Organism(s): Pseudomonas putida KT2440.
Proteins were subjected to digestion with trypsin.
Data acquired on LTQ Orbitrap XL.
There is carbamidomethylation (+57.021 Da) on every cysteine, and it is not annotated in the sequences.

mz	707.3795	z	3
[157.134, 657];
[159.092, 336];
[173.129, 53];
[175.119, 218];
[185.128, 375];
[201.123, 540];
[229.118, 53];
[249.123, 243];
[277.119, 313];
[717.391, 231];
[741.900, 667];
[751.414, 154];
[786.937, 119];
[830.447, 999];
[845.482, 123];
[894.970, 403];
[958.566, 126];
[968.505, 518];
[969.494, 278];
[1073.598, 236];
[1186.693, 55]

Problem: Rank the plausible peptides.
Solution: ALFESASDLLDLKETLAQR
Conf.: 0.99
Could also be: none found

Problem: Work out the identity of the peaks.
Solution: a2 at 157.13, y1 at 175.12, b2 at 185.13, DL-CO internal at 201.12, DL internal at 229.12, FE-CO internal at 249.12, FE internal at 277.12, y6 at 717.39, y13++ at 751.41, y14++ at 786.94, y15++ at 830.45, y7 at 845.48, y16++ at 894.97, y8 at 958.57, y17++ at 968.51, y9 at 1073.60, y10 at 1186.69

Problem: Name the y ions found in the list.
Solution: y1, y6, y7, y8, y9, y10, y13, y14, y15, y16 and y17.

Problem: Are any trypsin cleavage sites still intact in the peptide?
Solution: 1, namely after K13.

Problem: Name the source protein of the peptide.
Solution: Chemotaxis protein CheA (PP_4988, Q88D40), residues 1132 to 1150.